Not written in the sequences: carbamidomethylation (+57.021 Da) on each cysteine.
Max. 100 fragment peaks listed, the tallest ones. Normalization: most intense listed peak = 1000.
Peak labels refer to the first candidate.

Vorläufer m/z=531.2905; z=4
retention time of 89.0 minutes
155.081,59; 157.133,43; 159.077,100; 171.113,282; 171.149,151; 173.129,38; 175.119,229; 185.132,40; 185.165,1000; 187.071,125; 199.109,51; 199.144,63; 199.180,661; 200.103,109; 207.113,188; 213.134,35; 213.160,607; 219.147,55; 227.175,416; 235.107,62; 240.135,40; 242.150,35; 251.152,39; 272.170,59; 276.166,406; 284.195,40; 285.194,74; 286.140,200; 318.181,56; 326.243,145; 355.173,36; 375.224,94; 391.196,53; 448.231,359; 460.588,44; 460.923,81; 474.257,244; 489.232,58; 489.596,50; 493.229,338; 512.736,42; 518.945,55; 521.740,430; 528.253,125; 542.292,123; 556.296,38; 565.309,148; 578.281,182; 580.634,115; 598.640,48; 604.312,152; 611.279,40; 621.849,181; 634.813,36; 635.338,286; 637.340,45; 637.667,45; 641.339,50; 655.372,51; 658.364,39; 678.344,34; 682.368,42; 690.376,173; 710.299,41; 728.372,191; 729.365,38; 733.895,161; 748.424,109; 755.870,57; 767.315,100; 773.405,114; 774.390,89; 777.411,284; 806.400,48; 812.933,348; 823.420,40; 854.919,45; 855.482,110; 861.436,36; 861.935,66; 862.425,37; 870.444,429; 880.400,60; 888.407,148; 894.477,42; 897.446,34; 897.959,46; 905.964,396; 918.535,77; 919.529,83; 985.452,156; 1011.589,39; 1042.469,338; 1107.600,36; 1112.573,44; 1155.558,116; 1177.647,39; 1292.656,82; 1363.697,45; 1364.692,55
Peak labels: 175.119 [y1 +R], 448.231 [y3 +WS], 773.405 [y6 +PID], 565.309 [y9(2+) +LSR], 621.849 [y10(2+) +I], 690.376 [y11(2+) +H], 460.588 [y11(3+)], 733.895 [y12(2+) +S], 489.596 [y12(3+)], 777.411 [y13(2+) +S], 812.933 [y14(2+) +A], 542.292 [y14(3+)], 870.444 [y15(2+) +D], 580.634 [y15(3+)], 905.964 [y16(2+) +A], 604.312 [y16(3+)], 637.340 [y17(3+) +V], 213.160 [b2 +IV], 1112.573 [y9-NH3], 556.296 [y9-H2O(2+)], 861.436 [y15-H2O(2+)], 861.935 [y15-NH3(2+)], 897.446 [y16-NH3(2+)], 185.165 [a2], 286.140 [int VAD]
Call: IVVADASSHILSRPIDWSR
P(correct): 0.99
Alternative assignments: -
PTMs: none
Cleavages seen: 12 of 18
Likely co-fragmented peptide: LIVIIGPCSIHDTR (3+), giving 227.175 [b2], 276.166 [y2], 326.243 [b3], 391.196 [y3], 528.253 [y4], 641.339 [y5], 728.372 [y6], 985.452 [y8], 1042.469 [y9], 1155.558 [y10]

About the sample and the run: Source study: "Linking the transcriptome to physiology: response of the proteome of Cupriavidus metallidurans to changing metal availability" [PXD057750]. Organism(s): Cupriavidus metallidurans CH34. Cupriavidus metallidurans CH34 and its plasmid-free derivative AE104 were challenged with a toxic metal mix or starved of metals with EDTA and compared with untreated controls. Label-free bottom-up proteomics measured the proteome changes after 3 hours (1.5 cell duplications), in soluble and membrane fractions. Sample conditions: medium: Tris-buffered mineral salt medium with sodium gluconate. The digest was prepared with trypsin. The instrument in this experiment was Orbitrap Exploris 480; ions were fragmented by HCD.